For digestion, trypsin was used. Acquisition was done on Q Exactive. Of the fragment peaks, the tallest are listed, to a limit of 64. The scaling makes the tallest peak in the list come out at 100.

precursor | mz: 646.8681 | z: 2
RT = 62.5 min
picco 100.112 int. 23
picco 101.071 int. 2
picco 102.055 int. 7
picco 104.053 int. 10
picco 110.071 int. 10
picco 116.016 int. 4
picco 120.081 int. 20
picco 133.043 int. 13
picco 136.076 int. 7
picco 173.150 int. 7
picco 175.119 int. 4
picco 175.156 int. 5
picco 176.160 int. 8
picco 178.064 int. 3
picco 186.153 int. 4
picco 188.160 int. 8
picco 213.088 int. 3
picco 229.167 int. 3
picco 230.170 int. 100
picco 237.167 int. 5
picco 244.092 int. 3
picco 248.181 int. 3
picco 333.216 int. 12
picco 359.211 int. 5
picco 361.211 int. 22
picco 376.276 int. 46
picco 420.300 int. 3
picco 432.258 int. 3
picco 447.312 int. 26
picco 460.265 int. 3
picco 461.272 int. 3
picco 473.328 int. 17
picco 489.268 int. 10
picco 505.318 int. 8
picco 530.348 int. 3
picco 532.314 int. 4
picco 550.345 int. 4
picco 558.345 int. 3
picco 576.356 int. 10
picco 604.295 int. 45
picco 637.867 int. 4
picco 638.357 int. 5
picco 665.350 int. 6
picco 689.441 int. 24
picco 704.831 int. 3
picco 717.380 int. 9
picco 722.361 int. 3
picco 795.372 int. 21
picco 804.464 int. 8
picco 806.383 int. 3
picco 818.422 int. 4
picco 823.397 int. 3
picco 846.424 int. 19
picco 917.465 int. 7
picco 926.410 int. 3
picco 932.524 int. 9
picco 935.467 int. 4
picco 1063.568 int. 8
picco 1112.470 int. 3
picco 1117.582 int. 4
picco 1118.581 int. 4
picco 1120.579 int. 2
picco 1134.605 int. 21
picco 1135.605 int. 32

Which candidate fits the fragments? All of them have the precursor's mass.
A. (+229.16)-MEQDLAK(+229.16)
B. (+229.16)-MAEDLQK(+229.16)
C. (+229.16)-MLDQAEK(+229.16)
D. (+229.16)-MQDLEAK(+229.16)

Option D, (+229.16)-MQDLEAK(+229.16).

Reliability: 0.99
Labelled peaks: 101.071 is imm Q | 102.055 is imm E | 104.053 is imm M | 230.170 is tag ion | 333.216 is a_1+ | 361.211 is b_1+ | 376.276 is y_1+ | 447.312 is y_2+ | 461.272 is a_2+ | 489.268 is b_2+ | 558.345 is y_3-H2O+ | 576.356 is y_3+ | 604.295 is b_3+ | 637.867 is parent-H2O++ | 638.357 is parent-NH3++ | 689.441 is y_4+ | 717.380 is b_4+ | 804.464 is y_5+ | 818.422 is a_5+ | 846.424 is b_5+ | 917.465 is b_6+ | 932.524 is y_6+